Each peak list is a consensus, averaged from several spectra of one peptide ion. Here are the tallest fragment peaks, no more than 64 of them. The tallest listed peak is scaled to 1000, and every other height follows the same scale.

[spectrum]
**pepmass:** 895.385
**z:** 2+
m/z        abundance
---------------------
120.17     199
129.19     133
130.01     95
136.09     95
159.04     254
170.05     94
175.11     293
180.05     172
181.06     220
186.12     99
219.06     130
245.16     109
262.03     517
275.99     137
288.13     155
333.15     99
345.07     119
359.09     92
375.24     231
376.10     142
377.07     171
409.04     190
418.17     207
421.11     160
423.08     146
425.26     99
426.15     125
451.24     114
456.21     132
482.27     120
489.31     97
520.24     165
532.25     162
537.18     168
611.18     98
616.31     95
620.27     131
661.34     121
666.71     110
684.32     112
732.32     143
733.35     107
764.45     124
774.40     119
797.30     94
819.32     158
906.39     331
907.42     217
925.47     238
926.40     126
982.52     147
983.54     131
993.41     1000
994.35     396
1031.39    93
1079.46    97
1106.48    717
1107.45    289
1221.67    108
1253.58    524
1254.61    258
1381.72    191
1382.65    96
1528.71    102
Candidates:
1. NM(ox)M(ox)QFLSSSAENGWR	high, 99%
Mods: oxidation on M2 and oxidation on M3; Calculated mass: 1788.7560 Da; Explained intensity: 59%; Cleavages seen: 12 of 14
Fragment matches:
immonium F 120.17
immonium W 159.04
y1+ 175.11
b2-NH3+ 245.16
b2+ 262.03
b3+ 409.04
y3+ 418.17
b4-NH3+ 520.24
y4+ 532.25
b4+ 537.18
y5+ 661.34
b5+ 684.32
y6+ 732.32
b6+ 797.30
y7+ 819.32
y8+ 906.39
y8+ isotope 907.42
y9+ 993.41
y9+ isotope 994.35
y10+ 1106.48
y10+ isotope 1107.45
y11+ 1253.58
y11+ isotope 1254.61
y12+ 1381.72
y12+ isotope 1382.65
y13+ 1528.71

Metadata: Sample source (organism): Zea mays. Fragmented using HCD. Fragment m/z values are accurate only to about 0.5.